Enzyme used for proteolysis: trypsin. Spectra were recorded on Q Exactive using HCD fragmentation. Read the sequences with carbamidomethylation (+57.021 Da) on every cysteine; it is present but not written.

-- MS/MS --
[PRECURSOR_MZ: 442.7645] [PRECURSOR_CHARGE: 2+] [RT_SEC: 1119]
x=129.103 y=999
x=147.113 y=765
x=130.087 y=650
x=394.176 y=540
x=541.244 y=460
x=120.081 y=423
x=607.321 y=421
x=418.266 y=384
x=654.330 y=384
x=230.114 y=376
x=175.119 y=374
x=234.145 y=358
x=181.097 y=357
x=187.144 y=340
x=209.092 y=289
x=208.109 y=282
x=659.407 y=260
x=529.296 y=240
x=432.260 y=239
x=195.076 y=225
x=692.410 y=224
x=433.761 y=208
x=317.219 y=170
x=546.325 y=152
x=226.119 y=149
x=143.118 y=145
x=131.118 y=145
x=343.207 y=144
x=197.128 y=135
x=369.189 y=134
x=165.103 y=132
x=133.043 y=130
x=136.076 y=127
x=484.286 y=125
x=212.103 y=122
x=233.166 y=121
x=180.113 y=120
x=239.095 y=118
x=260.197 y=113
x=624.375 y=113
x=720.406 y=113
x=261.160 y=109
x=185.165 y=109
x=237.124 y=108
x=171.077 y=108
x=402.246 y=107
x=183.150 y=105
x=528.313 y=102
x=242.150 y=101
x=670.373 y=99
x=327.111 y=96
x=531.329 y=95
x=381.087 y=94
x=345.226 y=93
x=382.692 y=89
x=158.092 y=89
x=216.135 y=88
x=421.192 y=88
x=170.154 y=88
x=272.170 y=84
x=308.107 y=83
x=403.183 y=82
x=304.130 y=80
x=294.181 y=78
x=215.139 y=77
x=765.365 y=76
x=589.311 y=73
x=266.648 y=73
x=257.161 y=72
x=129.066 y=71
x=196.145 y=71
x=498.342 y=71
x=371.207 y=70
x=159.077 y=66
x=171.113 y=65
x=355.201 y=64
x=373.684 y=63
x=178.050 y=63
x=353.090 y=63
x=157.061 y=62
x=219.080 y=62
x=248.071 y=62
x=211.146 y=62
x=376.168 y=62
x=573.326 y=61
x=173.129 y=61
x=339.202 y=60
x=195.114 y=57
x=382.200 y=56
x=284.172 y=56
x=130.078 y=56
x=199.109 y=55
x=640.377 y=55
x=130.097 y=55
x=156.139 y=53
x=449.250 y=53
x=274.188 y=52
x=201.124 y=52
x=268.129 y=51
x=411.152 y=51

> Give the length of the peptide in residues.
Peptide length = 8 residues.

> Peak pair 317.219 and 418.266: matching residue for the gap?
The spacing of 101.047 matches threonine (T), whose residue mass is 101.048.

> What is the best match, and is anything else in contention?
1. QPLQTGIK (very high)

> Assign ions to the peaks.
129.103 y1-H2O
130.087 y1-NH3
147.113 y1
201.124 y4-NH3++
208.109 b2-H2O
209.092 b2-NH3
226.119 b2
260.197 y2
317.219 y3
339.202 b3
418.266 y4
433.761 precursor-H2O++
449.250 b4-H2O
528.313 y5-H2O
529.296 y5-NH3
546.325 y5
607.321 b6-H2O
659.407 y6
720.406 b7-H2O

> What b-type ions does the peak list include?
b2 and b3.